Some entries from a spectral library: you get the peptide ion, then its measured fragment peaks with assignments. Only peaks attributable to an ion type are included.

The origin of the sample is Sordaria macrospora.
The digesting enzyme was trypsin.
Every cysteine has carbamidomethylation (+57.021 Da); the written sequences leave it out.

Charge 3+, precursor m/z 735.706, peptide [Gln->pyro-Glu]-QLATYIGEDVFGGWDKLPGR
155.081/6 <internal PG>
173.092/5 <internal AT>
175.118/5 <y1>
187.071/4 <internal GE>
237.124/12 <internal TY-CO>
244.130/5 <internal DK>
265.116/4 <internal TY>
296.161/13 <b3>
302.096/28 <internal GED>
329.193/63 <y3>
379.197/100 <b4-H2O>
397.206/40 <b4>
401.165/8 <internal GEDV>
442.279/7 <y4>
542.265/43 <b5-H2O>
560.268/10 <b5>
570.369/26 <y5>
655.339/10 <b6-H2O>
673.351/15 <b6>
685.399/15 <y6>
766.873/9 <y14++>
928.495/7 <y8>
985.518/49 <y9>
1132.591/77 <y10>
Match confidence: 99%

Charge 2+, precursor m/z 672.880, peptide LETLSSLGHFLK
102.055/13 <Imm-E>
120.081/35 <Imm-F>
129.102/18 <y1-H2O>
130.086/8 <y1-NH3>
147.112/17 <y1>
173.129/6 <internal LS-CO>
201.124/8 <internal LS>
215.139/63 <a2>
243.134/67 <b2>
260.197/9 <y2>
302.170/4 <internal TLS>
326.170/26 <b3-H2O>
342.156/4 <internal GHF>
344.182/33 <b3>
407.264/10 <y3>
542.805/7 <y10-H2O++>
544.321/11 <y4>
551.816/8 <y10++>
601.347/25 <y5>
714.432/17 <y6>
801.461/32 <y7>
888.493/100 <y8>
938.497/4 <b9>
1001.577/31 <y9>
1085.560/4 <b10>
1102.624/67 <y10>
1231.656/5 <y11>
Match confidence: 99%

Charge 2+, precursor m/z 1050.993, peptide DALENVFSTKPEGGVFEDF
159.077/10 <a2>
166.086/37 <y1>
187.071/34 <b2>
214.118/14 <internal NV>
243.133/21 <internal LE>
244.093/11 <internal EN>
245.075/6 <internal ED>
249.122/19 <internal FE-CO>
272.160/10 <a3>
277.118/31 <internal FE>
281.112/30 <y2>
300.155/48 <b3>
325.150/9 <internal ENV-H2O>
343.162/13 <internal ENV>
357.176/23 <internal LEN>
392.145/39 <y3-H2O>
412.218/6 <internal KPEG>
429.197/24 <b4>
526.214/24 <b5-NH3>
543.237/28 <b5>
557.222/18 <y4>
614.315/5 <a6>
625.288/38 <b6-NH3>
642.309/80 <b6>
772.351/13 <b7-NH3>
789.375/13 <b7>
959.438/18 <b9-H2O>
978.426/5 <y9-H2O>
996.430/100 <y9>
1124.526/36 <y10>
1294.594/51 <y12-H2O>
1312.605/34 <y12>
1442.643/10 <y13-NH3>
1459.672/82 <y13>
1460.675/91 <y13 isotope>
1672.794/11 <y15>
Match confidence: 99%

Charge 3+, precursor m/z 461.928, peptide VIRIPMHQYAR
101.071/7 <Imm-Q>
110.072/81 <Imm-H>
136.076/25 <Imm-Y>
175.119/42 <y1>
185.165/9 <a2>
290.202/5 <b5++>
337.672/7 <y5++>
409.219/22 <y3>
482.343/19 <b4>
488.283/8 <b8++>
520.254/5 <y4-NH3>
537.278/45 <y4>
674.337/28 <y5>
682.438/24 <a6>
710.439/61 <b6>
1383.771/100 <precursor>
Match confidence: 99%